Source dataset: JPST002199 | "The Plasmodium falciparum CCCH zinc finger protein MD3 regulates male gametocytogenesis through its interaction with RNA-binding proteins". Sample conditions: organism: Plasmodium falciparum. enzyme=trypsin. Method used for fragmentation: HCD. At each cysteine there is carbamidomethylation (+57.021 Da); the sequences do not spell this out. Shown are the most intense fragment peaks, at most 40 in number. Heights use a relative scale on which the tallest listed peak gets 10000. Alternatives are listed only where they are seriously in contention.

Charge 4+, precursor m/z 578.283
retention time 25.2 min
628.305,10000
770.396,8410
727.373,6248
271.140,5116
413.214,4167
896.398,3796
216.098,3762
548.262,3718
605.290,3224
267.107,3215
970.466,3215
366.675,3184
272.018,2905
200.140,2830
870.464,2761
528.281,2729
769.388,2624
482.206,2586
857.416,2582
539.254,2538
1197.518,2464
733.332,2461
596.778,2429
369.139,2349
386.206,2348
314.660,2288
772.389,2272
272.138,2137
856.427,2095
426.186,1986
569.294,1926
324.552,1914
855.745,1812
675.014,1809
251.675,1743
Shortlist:
1. QEQIHNYVTNLNEVSQHEK 90%
Mods: none
Calculated monoisotopic mass: 2309.1036 Da
Bond coverage: 6 of 18
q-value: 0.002
Order not shown by the fragments: Q1-L11, H17-K19
Fragment ions: 216.098 (int(TN)), 267.107 (int(HE)), 271.140 (y4²⁺), 314.660 (y5²⁺), 366.675 (b6-H2O²⁺), 369.139 (b3-NH3), 413.214 (y3), 548.262 (b9-H2O²⁺), 605.290 (b10-H2O²⁺), 628.305 (y5), 727.373 (y6), 733.332 (b6-NH3), 856.427 (y7), 896.398 (b7-NH3), 970.466 (y8)